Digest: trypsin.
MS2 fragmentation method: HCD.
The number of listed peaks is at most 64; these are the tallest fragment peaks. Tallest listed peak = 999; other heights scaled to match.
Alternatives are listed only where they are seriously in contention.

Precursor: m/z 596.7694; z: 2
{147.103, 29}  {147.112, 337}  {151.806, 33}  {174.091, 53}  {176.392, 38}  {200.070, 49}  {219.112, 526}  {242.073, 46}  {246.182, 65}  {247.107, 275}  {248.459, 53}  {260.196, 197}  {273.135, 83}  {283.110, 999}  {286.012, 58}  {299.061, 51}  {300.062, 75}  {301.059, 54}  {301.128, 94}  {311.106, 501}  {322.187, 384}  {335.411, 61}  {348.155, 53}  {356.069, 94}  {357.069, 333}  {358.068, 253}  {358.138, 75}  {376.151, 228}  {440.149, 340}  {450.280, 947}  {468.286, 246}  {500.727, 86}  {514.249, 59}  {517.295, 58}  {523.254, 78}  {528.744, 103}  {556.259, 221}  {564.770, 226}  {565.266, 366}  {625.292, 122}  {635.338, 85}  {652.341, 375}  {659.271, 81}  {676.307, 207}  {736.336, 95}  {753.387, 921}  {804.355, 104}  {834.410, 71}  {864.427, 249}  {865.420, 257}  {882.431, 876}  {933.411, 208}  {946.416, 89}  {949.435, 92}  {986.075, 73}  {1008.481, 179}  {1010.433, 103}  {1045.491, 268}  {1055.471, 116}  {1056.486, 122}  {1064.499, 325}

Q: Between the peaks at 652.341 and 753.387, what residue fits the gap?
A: For a gap of 101.046, the match is threonine (T), with residue mass 101.048.

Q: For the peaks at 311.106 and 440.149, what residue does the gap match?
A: Subtraction gives 129.043, which matches the residue mass of glutamate (E) (129.043).

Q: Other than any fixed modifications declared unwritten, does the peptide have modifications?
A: Yes, it is modified: oxidation on M1.

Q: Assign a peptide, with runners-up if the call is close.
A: M(+15.99)YETSDFRK
Certainty: 0.99

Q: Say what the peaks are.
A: 147.11 [y1]; 247.11 [b2-CH4SO]; 283.11 [a2]; 311.11 [b2]; 376.15 [b3-CH4SO]; 440.15 [b3]; 450.28 [y3]; 514.25 [y8-H2O(2+)]; 523.25 [y8(2+)]; 564.77 [parent-CH4SO(2+)]; 652.34 [y5]; 753.39 [y6]; 864.43 [y7-H2O]; 882.43 [y7]; 1045.49 [y8]